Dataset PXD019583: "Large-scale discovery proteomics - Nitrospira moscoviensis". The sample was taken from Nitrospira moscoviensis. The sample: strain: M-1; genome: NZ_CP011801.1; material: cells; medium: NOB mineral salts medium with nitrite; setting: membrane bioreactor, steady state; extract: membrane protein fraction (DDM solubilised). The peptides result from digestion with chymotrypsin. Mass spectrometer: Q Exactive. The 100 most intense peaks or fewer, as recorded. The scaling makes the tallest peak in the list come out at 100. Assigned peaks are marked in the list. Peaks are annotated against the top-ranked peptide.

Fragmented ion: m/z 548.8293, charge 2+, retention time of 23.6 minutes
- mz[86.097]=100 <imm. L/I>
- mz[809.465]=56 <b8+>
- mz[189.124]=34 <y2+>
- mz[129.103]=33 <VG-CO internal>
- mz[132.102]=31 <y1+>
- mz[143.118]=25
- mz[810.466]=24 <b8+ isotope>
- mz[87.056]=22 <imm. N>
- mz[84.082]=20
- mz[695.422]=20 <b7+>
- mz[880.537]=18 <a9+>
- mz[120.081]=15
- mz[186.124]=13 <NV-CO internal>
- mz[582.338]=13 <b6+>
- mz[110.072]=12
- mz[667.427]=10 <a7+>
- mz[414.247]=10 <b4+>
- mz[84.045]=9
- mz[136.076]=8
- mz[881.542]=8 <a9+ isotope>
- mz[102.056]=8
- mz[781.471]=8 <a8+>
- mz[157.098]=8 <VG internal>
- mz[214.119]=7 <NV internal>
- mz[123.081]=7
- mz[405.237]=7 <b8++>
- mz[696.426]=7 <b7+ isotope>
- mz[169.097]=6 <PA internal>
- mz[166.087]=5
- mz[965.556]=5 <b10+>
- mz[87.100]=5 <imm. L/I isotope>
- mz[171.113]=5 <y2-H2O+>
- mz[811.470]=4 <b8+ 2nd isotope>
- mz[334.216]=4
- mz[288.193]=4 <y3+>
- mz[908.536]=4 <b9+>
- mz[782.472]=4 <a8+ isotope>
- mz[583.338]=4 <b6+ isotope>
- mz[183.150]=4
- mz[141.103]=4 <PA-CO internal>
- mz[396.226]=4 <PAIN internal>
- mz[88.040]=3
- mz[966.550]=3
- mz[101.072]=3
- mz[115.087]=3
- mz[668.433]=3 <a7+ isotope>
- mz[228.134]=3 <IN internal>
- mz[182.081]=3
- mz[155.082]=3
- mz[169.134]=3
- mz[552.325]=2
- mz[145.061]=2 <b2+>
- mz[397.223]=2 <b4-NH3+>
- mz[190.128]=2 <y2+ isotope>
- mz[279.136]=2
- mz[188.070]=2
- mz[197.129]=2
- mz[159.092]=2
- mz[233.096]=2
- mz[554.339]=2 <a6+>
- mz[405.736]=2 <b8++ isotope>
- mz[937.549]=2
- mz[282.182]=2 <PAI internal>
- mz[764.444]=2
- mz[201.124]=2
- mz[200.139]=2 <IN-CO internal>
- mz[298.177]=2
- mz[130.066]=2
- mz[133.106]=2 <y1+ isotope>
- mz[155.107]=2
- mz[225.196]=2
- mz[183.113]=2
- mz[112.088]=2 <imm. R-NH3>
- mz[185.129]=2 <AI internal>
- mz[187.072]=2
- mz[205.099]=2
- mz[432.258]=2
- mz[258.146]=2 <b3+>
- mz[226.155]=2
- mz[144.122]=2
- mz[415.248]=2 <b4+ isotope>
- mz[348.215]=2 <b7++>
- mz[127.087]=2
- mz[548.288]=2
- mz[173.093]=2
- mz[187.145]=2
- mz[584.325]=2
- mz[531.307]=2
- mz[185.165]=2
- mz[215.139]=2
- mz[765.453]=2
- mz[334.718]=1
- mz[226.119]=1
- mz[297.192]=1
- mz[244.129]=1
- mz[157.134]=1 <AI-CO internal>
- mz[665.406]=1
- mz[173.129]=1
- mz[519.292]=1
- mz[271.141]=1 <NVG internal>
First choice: SGIRPAINVGL
How sure: 99%
Chemical formula: C48H85N15O14
Calculated mass: 1095.6400 Da
Intensity explained: 72%
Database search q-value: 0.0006